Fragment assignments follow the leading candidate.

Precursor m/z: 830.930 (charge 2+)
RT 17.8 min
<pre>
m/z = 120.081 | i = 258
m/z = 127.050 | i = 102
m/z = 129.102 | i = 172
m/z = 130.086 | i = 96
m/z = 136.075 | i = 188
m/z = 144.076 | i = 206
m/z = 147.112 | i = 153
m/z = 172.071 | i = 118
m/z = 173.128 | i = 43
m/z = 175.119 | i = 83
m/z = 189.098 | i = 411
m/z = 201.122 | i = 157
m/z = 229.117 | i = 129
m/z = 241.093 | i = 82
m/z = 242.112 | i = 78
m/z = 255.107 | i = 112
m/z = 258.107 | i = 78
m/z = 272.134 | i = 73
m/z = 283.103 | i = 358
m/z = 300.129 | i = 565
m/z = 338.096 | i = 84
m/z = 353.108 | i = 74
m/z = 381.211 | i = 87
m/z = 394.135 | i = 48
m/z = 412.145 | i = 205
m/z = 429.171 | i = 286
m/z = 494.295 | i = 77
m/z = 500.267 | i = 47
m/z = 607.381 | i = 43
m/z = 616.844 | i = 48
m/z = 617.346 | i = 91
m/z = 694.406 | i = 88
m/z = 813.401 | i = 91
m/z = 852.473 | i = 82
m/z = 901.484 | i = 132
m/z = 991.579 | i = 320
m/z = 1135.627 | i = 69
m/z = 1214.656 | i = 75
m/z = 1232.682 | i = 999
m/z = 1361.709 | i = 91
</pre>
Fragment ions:
120.081 Imm-F
129.102 y1-H2O+
130.086 y1-NH3+
144.076 a1+
147.112 y1+
172.071 b1+
173.128 int SL-CO
201.122 int SL
242.112 int PGS
258.107 int QE
272.134 a2+
283.103 b2-NH3+
300.129 b2+
381.211 y3+
412.145 b3-NH3+
429.171 b3+
494.295 y4+
607.381 y5+
616.844 y12++
694.406 y6+
991.579 y9+
1135.627 y11+
1232.682 y12+
Match: (+57.02)-NQEPGSPSLSILSFK (80%)
Measured neutral mass: 1659.845 Da

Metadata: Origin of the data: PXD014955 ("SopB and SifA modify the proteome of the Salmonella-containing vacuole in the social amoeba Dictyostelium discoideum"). Species in the dataset: Dictyostelium discoideum and Salmonella enterica subsp. enterica serovar Typhimurium str. 14028S. Recorded for this sample: fraction: gel slice 5. Proteins were cut into peptides with trypsin. The instrument was Q Exactive, and the fragmentation method was HCD.